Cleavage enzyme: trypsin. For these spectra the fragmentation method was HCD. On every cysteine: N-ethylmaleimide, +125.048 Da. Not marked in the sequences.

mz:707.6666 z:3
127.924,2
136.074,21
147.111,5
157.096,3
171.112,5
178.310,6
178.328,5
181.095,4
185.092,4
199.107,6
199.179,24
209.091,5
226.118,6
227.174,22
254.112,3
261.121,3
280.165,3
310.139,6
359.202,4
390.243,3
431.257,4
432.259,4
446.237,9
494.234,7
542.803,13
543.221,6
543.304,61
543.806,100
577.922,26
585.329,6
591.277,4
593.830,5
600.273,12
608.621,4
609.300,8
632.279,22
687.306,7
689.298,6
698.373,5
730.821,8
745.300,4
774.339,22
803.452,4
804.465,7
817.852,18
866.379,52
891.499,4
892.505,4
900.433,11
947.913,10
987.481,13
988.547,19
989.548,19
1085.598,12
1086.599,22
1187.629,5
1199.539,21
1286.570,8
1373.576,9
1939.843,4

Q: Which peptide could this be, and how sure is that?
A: {"LLYPSSSSSPDSPGHYSPSR": "99%"}

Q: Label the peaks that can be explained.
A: y3+ at 359.202 | y4+ at 446.237 | y5+ at 609.300 | y8+ at 900.433 | y9++ at 494.234 | y11+ at 1199.539 | y11++ at 600.273 | y12+ at 1286.570 | y13++ at 687.306 | y14++ at 730.821 | y15++ at 774.339 | y16++ at 817.852 | y17++ at 866.379 | y17+++ at 577.922 | y18++ at 947.913 | y18+++ at 632.279 | b2+ at 227.174 | b3+ at 390.243 | y5-H2O+ at 591.277 | a2+ at 199.179 | imm(Y) at 136.074